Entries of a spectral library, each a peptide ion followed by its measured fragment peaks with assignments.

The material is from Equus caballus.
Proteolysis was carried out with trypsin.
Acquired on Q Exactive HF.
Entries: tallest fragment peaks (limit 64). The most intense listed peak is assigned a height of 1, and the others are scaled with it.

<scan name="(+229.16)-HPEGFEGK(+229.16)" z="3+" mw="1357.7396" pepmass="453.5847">
<mass>110.07 115.05 119.08 120.08 136.08 155.08 156.08 169.06 170.12 173.15 175.12 175.16 176.16 177.10 183.11 184.12 186.15 188.16 198.09 199.11 205.10 217.15 227.10 229.17 230.11 230.17 248.18 249.12 283.17 284.12 297.17 308.87 325.68 326.15 339.23 363.20 366.23 367.23 376.21 376.27 385.21 403.20 432.29 433.30 463.31 480.31 481.32 491.30 505.32 544.24 544.33 562.34 562.37 565.33 593.32 610.36 650.34 709.41 725.38 766.43 769.42 797.41 877.46 895.47</mass>
<ab>0.23 0.02 0.02 0.47 0.11 0.02 0.05 0.02 0.06 0.06 0.05 0.05 0.08 0.08 0.02 0.06 0.02 0.03 0.02 0.14 0.02 0.02 0.10 0.03 0.03 0.69 0.17 0.02 0.20 0.17 0.11 0.02 0.13 0.02 0.24 0.02 0.05 1.00 0.02 0.22 0.04 0.03 0.03 0.51 0.15 0.03 0.03 0.02 0.03 0.02 0.09 0.28 0.08 0.02 0.07 0.02 0.13 0.05 0.02 0.12 0.03 0.02 0.03 0.03</ab>
<ion>"imm. H" "" "" "imm. F" "" "" "" "" "" "" "" "" "" "GF-CO internal" "" "b1++" "" "" "" "PE-CO internal" "GF internal" "y2++" "PE internal" "" "" "tag ion" "" "" "" "PEG internal" "b3++" "" "b4++" "" "a1" "" "" "b1" "" "y1" "" "" "" "y2" "" "" "" "" "" "" "y3-H2O" "y3" "" "a3" "b3" "" "b4" "y4" "" "y5" "a5" "b5" "y6-H2O" "y6"</ion>
</scan>
Estimated confidence: high, 99%

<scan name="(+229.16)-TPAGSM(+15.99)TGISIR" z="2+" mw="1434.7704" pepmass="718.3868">
<mass>141.10 158.09 169.10 173.13 173.15 175.12 175.16 176.16 188.16 201.12 213.77 230.17 247.20 248.18 259.20 271.18 287.19 288.20 303.22 331.22 343.25 358.21 375.23 405.22 433.73 471.31 499.31 521.29 545.34 573.36 604.33 615.37 643.36 646.39 654.36 661.35 664.38 677.39 685.89 686.39 690.38 696.90 703.41 709.39 709.89 710.88 798.41 816.46 873.48 884.47 944.51 948.47 997.55 1023.56 1024.55 1041.57 1084.58 1098.59 1105.57 1142.62 1199.64 1213.65 1214.65 1216.66</mass>
<ab>0.03 0.04 0.02 0.03 0.05 0.19 0.03 0.06 0.03 0.03 0.02 0.39 0.02 0.03 0.03 0.03 0.11 0.02 0.27 0.42 0.02 0.03 0.02 0.02 0.02 0.02 0.02 0.02 0.11 0.02 0.03 0.04 0.04 0.04 0.05 0.12 0.14 0.08 0.04 1.00 0.09 0.04 0.07 0.02 0.03 0.04 0.02 0.02 0.06 0.05 0.05 0.02 0.03 0.02 0.03 0.49 0.03 0.02 0.06 0.05 0.02 0.07 0.12 0.10</ab>
<ion>"" "y1-NH3" "" "" "" "y1" "" "" "" "" "" "tag ion" "" "" "" "y2-NH3" "" "y2" "a1" "b1" "" "y3-NH3" "y3" "" "" "a3" "b3" "" "y5" "" "" "a5" "b5" "y6" "" "" "" "" "" "prec-CH4SO++" "" "" "" "prec-H2O++" "prec-H2O++ isotope" "" "" "y8-CH4SO" "y9-CH4SO" "b8-CH4SO" "y10-CH4SO" "b8" "b9-CH4SO" "" "" "y11-CH4SO" "b10-CH4SO" "" "y11" "" "" "" "" ""</ion>
</scan>
Estimated confidence: high, 99%

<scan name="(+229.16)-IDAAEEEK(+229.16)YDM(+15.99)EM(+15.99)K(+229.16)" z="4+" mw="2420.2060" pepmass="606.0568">
<mass>136.08 182.04 195.08 212.91 213.09 230.16 230.17 241.08 254.16 259.09 263.07 272.17 285.68 313.24 315.26 330.27 343.25 376.28 386.26 411.24 428.26 458.28 459.31 487.31 501.32 523.31 529.32 569.56 569.81 570.34 572.36 574.06 574.31 588.35 589.31 598.34 600.35 616.35 630.37 634.34 636.36 652.35 653.87 658.88 663.87 671.39 672.87 685.87 695.35 701.40 718.40 729.40 735.39 740.41 754.40 760.32 765.40 786.42 802.91 811.92 850.42 858.44 894.44 987.48</mass>
<ab>0.35 0.06 0.09 0.09 0.07 0.08 1.00 0.12 0.06 0.07 0.06 0.06 0.06 0.06 0.08 0.10 0.13 0.77 0.07 0.05 0.55 0.54 0.44 0.12 0.08 0.23 0.74 0.07 0.06 0.16 0.11 0.08 0.06 0.30 0.17 0.10 0.79 0.10 0.18 0.06 0.12 0.16 0.08 0.17 0.06 0.07 0.42 0.05 0.24 0.07 0.08 0.42 0.07 0.11 0.08 0.12 0.10 0.09 0.07 0.40 0.05 0.19 0.08 0.07</ab>
<ion>"imm. Y" "" "" "" "" "" "tag ion" "EE-H2O internal" "" "EE internal" "DM(+15.99) internal" "" "" "" "a1" "" "b1" "y1" "" "" "" "b2" "y2-CH4SO" "EK(+229.16) internal" "a3" "y2" "b3" "" "" "" "a4" "" "" "y3-CH4SO" "" "EEK(+229.16)-H2O internal" "b4" "EEK(+229.16) internal" "" "y3-H2O" "K(+229.16)YD internal" "y3" "" "" "b8-H2O++" "" "b8++" "" "" "a5" "" "b5" "y4-CH4SO" "" "b9++" "" "EK(+229.16)YD internal" "" "b10-H2O++" "b10++" "y5-CH4SO" "b6" "" "b7"</ion>
</scan>
Estimated confidence: high, 99%

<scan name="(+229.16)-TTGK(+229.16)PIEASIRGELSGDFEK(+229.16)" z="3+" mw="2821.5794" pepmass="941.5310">
<mass>110.07 156.12 158.14 159.13 173.15 175.12 175.16 176.16 188.16 212.86 230.17 232.14 248.18 303.22 331.22 361.18 376.28 377.24 432.27 490.32 505.32 593.36 618.38 652.39 672.40 717.45 806.99 818.55 819.44 824.43 831.46 846.54 889.49 891.51 900.02 908.47 909.48 911.46 926.86 931.53 935.53 935.86 989.03 1024.55 1077.59 1086.11 1099.50 1100.50 1185.72 1196.17 1210.61 1224.16 1233.17 1246.69 1297.21 1311.22 1312.22 1324.22 1324.72 1332.73 1333.23 1660.82 1978.06 2512.36</mass>
<ab>0.07 0.07 0.08 0.08 0.07 0.09 0.05 0.11 0.06 0.05 1.00 0.06 0.16 0.06 0.12 0.15 0.34 0.11 0.07 0.07 0.04 0.04 0.17 0.43 0.08 0.10 0.09 0.08 0.18 0.05 0.04 0.21 0.08 0.05 0.08 0.06 0.54 0.09 0.10 0.04 0.15 0.40 0.18 0.10 0.05 0.38 0.05 0.10 0.10 0.05 0.10 0.06 0.08 0.05 0.10 0.04 0.05 0.10 0.22 0.32 0.70 0.07 0.05 0.06</ab>
<ion>"" "" "" "" "" "" "" "" "" "" "tag ion" "" "" "a1" "b1" "" "y1" "" "b2" "" "y2" "b7++" "" "y3" "b9++" "" "b11++" "a4" "y13++" "y5" "y19+++" "b4" "" "b13-NH3++" "b13++" "" "" "y6" "" "" "prec-H2O+++" "prec-NH3+++" "y16++" "y7" "b17-NH3++" "b17++" "" "" "b7" "y18++" "y9" "b19++" "" "y19++" "" "" "" "" "" "" "" "" "" ""</ion>
</scan>
Estimated confidence: high, 99%

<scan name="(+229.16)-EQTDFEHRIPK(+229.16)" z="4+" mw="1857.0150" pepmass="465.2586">
<mass>110.07 112.09 120.08 140.07 167.08 175.12 185.09 212.10 217.08 230.14 230.17 235.11 237.17 248.18 254.14 263.15 268.14 271.66 277.14 285.66 293.86 294.17 313.21 331.22 341.20 358.23 359.21 371.76 376.24 376.28 388.17 404.69 423.21 431.78 439.79 440.29 459.28 460.22 473.33 487.27 495.81 504.81 517.24 544.29 553.25 553.28 560.32 570.28 570.31 578.35 583.34 586.41 588.32 597.28 635.86 686.32 686.38 703.35 722.44 723.45 724.46 998.56 1000.57 1115.60</mass>
<ab>0.46 0.06 1.00 0.04 0.08 0.04 0.06 0.08 0.05 0.05 0.60 0.06 0.09 0.17 0.08 0.15 0.06 0.06 0.13 0.09 0.07 0.08 0.06 0.16 0.04 0.09 0.54 0.15 0.41 0.34 0.05 0.05 0.05 0.07 0.04 0.86 0.10 0.11 0.90 0.48 0.14 0.39 0.05 0.04 0.04 0.04 0.06 0.05 0.07 0.42 0.04 0.15 0.09 0.10 0.19 0.16 0.06 0.47 0.04 0.04 0.07 0.06 0.07 0.04</ab>
<ion>"imm. H" "imm. R-NH3" "imm. F" "" "" "" "" "" "TD internal" "" "tag ion" "" "y2++" "" "" "" "" "" "" "" "y5+++" "HR internal" "" "a1" "" "" "b1" "y4++" "" "y1" "" "" "EHR internal" "y5-NH3++" "" "y5++" "a2" "" "y2" "b2" "y6-H2O++" "y6++" "" "" "" "" "a3" "FEHR internal" "b3-H2O" "y7++" "" "y3" "b3" "" "y8++" "b4-NH3" "y9++" "b4" "" "" "" "" "" ""</ion>
</scan>
Estimated confidence: high, 99%

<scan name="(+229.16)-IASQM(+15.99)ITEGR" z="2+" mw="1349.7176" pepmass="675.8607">
<mass>158.09 173.15 175.12 176.16 188.16 215.11 230.17 232.14 315.26 331.22 343.25 361.18 365.24 373.17 376.27 387.20 388.71 393.23 414.29 416.19 444.30 445.20 462.23 473.33 475.81 489.80 492.30 501.32 519.33 575.31 588.86 601.34 601.39 602.85 611.86 614.41 615.83 621.85 622.84 629.38 634.86 643.36 643.87 657.41 658.35 667.37 668.35 712.42 771.49 776.41 786.41 820.48 821.48 825.50 873.44 926.55 944.48 1055.60 1057.56 1128.60 1129.60 1131.61 1192.64 1193.65</mass>
<ab>0.03 0.03 0.07 0.03 0.03 0.03 0.43 0.14 0.11 0.05 0.12 0.03 0.03 0.02 0.04 0.02 0.02 0.04 0.06 0.02 0.04 0.03 0.02 0.02 0.04 0.07 0.03 0.04 0.02 0.02 0.03 0.06 0.04 0.06 0.04 0.03 0.10 0.03 0.02 0.07 0.02 0.05 1.00 0.02 0.02 0.02 0.05 0.08 0.05 0.02 0.02 0.03 0.05 0.04 0.05 0.03 0.15 0.02 0.03 0.10 0.13 0.10 0.04 0.06</ab>
<ion>"y1-NH3" "" "y1" "" "" "y2-NH3" "tag ion" "y2" "a1" "" "b1" "y3" "" "" "" "" "" "" "b2" "" "" "y4-NH3" "y4" "a3" "" "" "" "b3" "" "y5" "" "" "a4" "" "" "" "" "" "" "b4" "" "" "prec-CH4SO++" "" "y6-CH4SO" "" "" "b5-CH4SO" "" "b5" "y7-CH4SO" "" "" "b6-CH4SO" "y8-CH4SO" "b7-CH4SO" "y9-CH4SO" "b8-CH4SO" "" "" "" "" "" ""</ion>
</scan>
Estimated confidence: high, 99%